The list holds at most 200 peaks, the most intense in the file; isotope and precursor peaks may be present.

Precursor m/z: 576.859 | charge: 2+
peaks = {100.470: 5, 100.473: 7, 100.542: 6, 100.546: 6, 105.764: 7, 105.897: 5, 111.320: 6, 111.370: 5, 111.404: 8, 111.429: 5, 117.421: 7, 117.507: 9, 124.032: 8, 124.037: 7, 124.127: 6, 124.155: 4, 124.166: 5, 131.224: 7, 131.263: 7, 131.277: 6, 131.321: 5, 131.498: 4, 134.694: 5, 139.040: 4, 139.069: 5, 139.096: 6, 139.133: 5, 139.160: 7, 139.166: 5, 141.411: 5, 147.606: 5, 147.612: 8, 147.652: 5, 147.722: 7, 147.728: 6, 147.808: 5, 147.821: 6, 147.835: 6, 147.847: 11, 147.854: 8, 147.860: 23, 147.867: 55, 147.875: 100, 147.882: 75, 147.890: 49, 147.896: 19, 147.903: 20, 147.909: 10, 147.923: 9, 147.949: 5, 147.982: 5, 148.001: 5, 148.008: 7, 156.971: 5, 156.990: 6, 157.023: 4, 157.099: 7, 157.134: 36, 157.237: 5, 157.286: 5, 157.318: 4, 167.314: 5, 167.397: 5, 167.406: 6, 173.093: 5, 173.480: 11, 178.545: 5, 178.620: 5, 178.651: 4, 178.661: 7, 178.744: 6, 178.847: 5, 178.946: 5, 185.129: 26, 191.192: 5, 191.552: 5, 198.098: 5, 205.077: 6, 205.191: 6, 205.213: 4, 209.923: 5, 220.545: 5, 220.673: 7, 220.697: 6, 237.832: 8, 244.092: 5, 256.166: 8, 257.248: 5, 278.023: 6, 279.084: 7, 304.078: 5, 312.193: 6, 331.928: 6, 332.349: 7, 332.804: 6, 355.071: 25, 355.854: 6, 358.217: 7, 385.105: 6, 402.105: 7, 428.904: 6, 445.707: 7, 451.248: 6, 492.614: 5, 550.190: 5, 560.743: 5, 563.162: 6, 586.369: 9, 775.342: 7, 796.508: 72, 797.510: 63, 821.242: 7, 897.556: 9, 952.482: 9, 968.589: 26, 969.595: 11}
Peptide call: ALATPLIQGLR
P(correct): 0.90
Molecular formula: C52H93N15O14
Matched intensity: 21%
Cleavages seen: 4 of 10
Organism: Nitratidesulfovibrio vulgaris
Measured neutral mass: 1151.703 Da
Order not fixed by the main ion series: A1-L2, P5-L6, I7-R11
Fragment ions:
586.369  y5
796.508  y7
897.556  y8
968.589  y9
185.129  b2
256.166  b3
157.134  a2
797.510  y7+i
969.595  y9+i

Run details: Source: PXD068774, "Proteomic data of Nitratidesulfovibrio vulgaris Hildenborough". Sample from Nitratidesulfovibrio vulgaris str. Hildenborough. Recorded for this sample: strain: Hildenborough DSM 644; material: whole cell pellet; treatment: no sulfamethoxazole; dose: 0 µM; medium: hydrogen, acetate, sulfate; time: day 31, late stationary phase; extract: tryptic digest of crude extract. Proteolytic enzyme: trypsin. Acquisition: HCD on Orbitrap Fusion.